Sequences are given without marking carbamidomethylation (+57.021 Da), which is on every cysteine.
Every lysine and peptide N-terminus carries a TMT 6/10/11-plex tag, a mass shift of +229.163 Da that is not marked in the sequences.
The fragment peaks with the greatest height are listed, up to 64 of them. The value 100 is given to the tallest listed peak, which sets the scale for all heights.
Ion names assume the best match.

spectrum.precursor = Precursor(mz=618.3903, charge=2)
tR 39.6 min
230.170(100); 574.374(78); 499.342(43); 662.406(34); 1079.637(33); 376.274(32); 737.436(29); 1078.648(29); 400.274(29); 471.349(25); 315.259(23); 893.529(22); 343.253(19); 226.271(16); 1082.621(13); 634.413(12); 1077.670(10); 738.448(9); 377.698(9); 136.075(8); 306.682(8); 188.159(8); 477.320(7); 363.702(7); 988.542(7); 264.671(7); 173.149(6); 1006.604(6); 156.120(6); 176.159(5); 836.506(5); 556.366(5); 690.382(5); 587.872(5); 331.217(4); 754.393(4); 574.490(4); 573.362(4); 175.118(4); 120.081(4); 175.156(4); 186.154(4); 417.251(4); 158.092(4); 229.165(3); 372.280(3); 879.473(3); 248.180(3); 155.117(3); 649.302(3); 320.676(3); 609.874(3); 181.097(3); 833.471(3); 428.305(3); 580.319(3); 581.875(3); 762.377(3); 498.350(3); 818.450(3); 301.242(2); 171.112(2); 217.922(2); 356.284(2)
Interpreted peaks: 376.274 y(1) +K; 477.320 y(2) +T; 574.374 y(3) +P; 737.436 y(4) +Y; 836.506 y(5) +V; 893.529 y(6) +G; 343.253 b(1) +L; 400.274 b(2) +G; 499.342 b(3) +V; 662.406 b(4) +Y; 556.366 y(3)-18; 315.259 a(1); 372.280 a(2); 471.349 a(3); 634.413 a(4); 609.874 prec-17^2; 136.075 immonium Y; 230.170 tag ion
Rank 1: LGVYPTK, confident, 99%
Modified residues: only the fixed ones | Molecular formula: C53[13C]8H100N10[15N]2O14 | Theoretical neutral mass: 1234.7691 Da | Precursor mass error: -2.5 ppm | Explained intensity: 63% | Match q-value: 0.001 | From protein: Non-structural maintenance of chromosomes element 3 homolog (NSMCE3, Q96MG7) | Location: 205-211 | Organism: Homo sapiens | Measured neutral mass: 1234.766 Da | Residues whose order the peaks leave open: none

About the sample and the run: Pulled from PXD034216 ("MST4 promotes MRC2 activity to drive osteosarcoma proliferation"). The origin of the sample is Homo sapiens. Conditions of this sample: strain: SaOS-2; material: osteosarcoma cells; tmt mix: MST4 overexpression and empty vector control, three replicates each. The protease used was trypsin. Mass spectrometer Orbitrap Fusion, fragmentation HCD.